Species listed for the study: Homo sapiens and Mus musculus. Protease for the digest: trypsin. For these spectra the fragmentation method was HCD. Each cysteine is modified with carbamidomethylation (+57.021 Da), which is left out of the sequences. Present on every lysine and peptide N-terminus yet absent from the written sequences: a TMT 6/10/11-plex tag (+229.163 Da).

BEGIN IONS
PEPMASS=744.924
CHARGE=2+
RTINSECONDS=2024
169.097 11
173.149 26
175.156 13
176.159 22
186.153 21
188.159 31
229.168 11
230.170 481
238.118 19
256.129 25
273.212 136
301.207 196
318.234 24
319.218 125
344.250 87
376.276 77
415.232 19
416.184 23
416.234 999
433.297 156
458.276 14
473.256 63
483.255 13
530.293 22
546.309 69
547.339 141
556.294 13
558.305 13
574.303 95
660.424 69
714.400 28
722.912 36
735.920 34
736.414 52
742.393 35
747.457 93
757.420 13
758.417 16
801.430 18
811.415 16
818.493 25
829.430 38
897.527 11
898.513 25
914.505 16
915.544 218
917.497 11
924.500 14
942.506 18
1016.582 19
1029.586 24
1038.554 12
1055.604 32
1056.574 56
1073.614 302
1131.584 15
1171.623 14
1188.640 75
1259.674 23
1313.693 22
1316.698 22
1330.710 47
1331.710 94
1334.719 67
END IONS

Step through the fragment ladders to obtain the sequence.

Precursor record: m/z 744.924 | charge 2+ | neutral mass 1487.833 Da.

In the y series, reading runs from the C-terminus and begins at water plus a proton (19.018):
y1 376.276: +357.258 = K(+229.16)
y2 433.297: +57.021 = G
y3 547.339: +114.042 = N
y4 660.424: +113.085 = L/I
y5 747.457: +87.033 = S
y6 818.493: +71.036 = A
y7 915.544: +97.051 = P
y9 1073.614: +158.070 = a mass that would fit A + S, or G + T
y10 1188.640: +115.026 = a gap consistent with D
What is left from the last y ion to MH+: 300.20 = A with the terminal +229.16

b-ion ladder, read starting at the N-terminus, from a single proton (1.007):
b1 301.207: +300.200 = A with the terminal +229.16
b2 416.234: +115.027 = a gap consistent with D
b3 473.256: +57.022 = G
b4 574.303: +101.047 = T
b6 742.393: +168.090 = a mass that would fit A + P
b7 829.430: +87.037 = S
b8 942.506: +113.076 = L/I
Interval from the last b ion to the full peptide (MH+ less H2O): 528.32 = unidentified residues

These singly charged ions give only part of the sequence: A[115.027]GTPASLNGK. Mass does not tell L from I, so L stands for either.

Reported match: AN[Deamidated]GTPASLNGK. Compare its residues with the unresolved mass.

Gap 115.027 -> N[Deamidated] (115.027)
Total: 1487.835 Da calculated, 1487.833 Da from the precursor.

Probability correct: 0.99
Annotation:
376.276 → y1
433.297 → y2
547.339 → y3
660.424 → y4
747.457 → y5
818.493 → y6
915.544 → y7
458.276 → y7 2+
1073.614 → y9
1188.640 → y10
301.207 → b1
416.234 → b2
473.256 → b3
574.303 → b4
742.393 → b6
829.430 → b7
942.506 → b8
897.527 → y7-H2O
898.513 → y7-NH3
1055.604 → y9-H2O
1171.623 → y10-NH3
556.294 → b4-H2O
811.415 → b7-H2O
924.500 → b8-H2O
273.212 → a1
546.309 → a4
714.400 → a6
801.430 → a7
735.920 → prec-H2O 2+
736.414 → prec-NH3 2+
169.097 → int PA
238.118 → int GTP-H2O
256.129 → int GTP
483.255 → int PASLN
230.170 → whole tag